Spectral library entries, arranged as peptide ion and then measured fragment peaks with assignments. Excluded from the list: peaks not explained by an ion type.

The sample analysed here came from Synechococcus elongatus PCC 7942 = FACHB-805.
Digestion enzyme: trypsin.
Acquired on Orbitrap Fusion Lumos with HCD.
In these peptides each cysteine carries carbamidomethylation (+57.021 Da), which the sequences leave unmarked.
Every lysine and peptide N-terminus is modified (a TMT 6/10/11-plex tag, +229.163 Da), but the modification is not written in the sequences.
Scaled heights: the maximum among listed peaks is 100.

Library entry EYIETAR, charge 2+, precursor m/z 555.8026
112.087[14] [imm(R-NH3)] 136.076[21] [imm(Y)] 158.092[27] [y1-NH3] 173.092[9] [int(TA)] 175.119[100] [y1] 229.130[24] [y2-NH3] 230.170[57] [intact tag] 246.156[11] [y2] 330.178[13] [y3-NH3] 331.218[21] [a1]
347.204[36] [y3] 359.213[37] [b1] 476.243[10] [y4] 494.281[10] [a2] 522.276[54] [b2] 546.797[12] [precursor-H2O++] 589.330[13] [y5] 607.364[11] [a3] 635.360[47] [b3] 736.408[9] [a4]
752.393[34] [y6] 753.387[11] [y6 13C] 764.403[60] [b4] 847.441[9] [b5-H2O] 865.451[26] [b5]
Probability correct: 0.99

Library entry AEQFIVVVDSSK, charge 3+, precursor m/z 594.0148
120.081[67] [imm(F)] 171.150[18] [int(VV-CO)] 199.145[10] [int(VV)] 230.171[77] [intact tag] 376.276[34] [y1] 430.251[8] [b2] 463.308[25] [y2] 550.341[46] [y3] 558.309[68] [b3] 647.357[8] [y4-H2O]
665.368[72] [y4] 677.383[15] [a4] 705.378[100] [b4] 764.436[45] [y5] 790.466[10] [a5] 818.462[66] [b5] 863.505[21] [y6] 917.530[41] [b6] 962.573[10] [y7] 1016.598[8] [b7]
Probability correct: 0.99